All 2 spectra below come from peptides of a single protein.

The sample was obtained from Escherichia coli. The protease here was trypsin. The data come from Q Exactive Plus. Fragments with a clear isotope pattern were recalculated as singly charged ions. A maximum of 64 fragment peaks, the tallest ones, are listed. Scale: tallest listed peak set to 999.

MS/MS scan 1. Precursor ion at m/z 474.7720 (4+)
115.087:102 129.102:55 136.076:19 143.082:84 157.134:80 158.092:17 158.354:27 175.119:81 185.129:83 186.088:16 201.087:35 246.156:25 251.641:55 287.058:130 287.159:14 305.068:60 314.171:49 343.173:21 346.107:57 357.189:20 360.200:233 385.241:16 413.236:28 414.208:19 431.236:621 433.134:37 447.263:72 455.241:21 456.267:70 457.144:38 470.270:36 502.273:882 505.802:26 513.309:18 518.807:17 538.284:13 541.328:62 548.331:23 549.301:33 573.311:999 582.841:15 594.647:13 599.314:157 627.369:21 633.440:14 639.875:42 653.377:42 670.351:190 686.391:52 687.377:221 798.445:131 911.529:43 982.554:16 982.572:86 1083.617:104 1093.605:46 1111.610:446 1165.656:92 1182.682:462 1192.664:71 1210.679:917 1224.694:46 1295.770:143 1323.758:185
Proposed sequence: RAELEAKLAEVLAAANAR, secure, 99%
Assigned peaks: internal AA-28 (115.087) | internal AA (143.082) | internal LA-28 (157.134) | y1-17 (158.092) | y1 (175.119) | internal LA (185.129) | internal AN (186.088) | internal AE (201.087) | y2 (246.156) | y5(2+) (251.641) | y6(2+) (287.159) | internal AEL (314.171) | y3-17 (343.173) | b3 (357.189) | y3 (360.200) | internal LAEV (413.236) | y4-17 (414.208) | y4 (431.236) | b8-18(2+) (447.263) | b8(2+) (456.267) | b4 (470.270) | y5 (502.273) | y6 (573.311) | b5 (599.314) | b12-18(2+) (653.377) | b6 (670.351) | y7 (686.391) | b7 (798.445) | b8 (911.529) | b9 (982.572) | a10 (1083.617) | b10-18 (1093.605) | b10 (1111.610) | a11 (1182.682) | b11-18 (1192.664) | b11 (1210.679) | a12 (1295.770) | b12 (1323.758)

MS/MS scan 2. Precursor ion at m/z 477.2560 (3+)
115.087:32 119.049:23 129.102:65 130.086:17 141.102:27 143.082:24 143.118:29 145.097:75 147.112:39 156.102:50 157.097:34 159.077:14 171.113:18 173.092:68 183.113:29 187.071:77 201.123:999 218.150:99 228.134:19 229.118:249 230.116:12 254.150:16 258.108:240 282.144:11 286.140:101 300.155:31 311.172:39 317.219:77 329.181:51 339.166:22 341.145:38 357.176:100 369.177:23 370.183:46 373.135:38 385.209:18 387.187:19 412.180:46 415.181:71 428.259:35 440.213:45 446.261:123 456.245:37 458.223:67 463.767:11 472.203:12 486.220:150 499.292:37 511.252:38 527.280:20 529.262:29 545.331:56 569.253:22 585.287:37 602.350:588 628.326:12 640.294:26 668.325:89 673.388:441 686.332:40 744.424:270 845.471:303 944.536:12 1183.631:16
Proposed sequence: DIADAVTAAGVEVAK, secure, 99%
Assigned peaks: internal AA-28 (115.087) | y1-18 (129.102) | y1-17 (130.086) | internal AA (143.082) | internal AV-28 (143.118) | internal TA-28 (145.097) | y1 (147.112) | internal GV (157.097) | internal AD-28 (159.077) | internal AV (171.113) | internal TA (173.092) | internal AD (187.071) | a2 (201.123) | y2 (218.150) | internal AGV (228.134) | b2 (229.118) | internal ADA (258.108) | b3-18 (282.144) | internal DAV (286.140) | b3 (300.155) | y3 (317.219) | internal ADAV (357.176) | internal GVEV (385.209) | a4 (387.187) | b4 (415.181) | y4 (446.261) | a5 (458.223) | y10-18(2+) (463.767) | b5 (486.220) | y5 (545.331) | b6 (585.287) | y6 (602.350) | b7-18 (668.325) | y7 (673.388) | b7 (686.332) | y8 (744.424) | y9 (845.471) | y10 (944.536) | y13-18 (1183.631)

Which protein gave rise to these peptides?
Large ribosomal subunit protein bL9 (rplI, P0A7R3).

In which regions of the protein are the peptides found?
RAELEAKLAEVLAAANAR (51-68), DIADAVTAAGVEVAK (98-112).

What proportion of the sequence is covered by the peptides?
The peptides cover 33 of the 149 residues, i.e. 22%.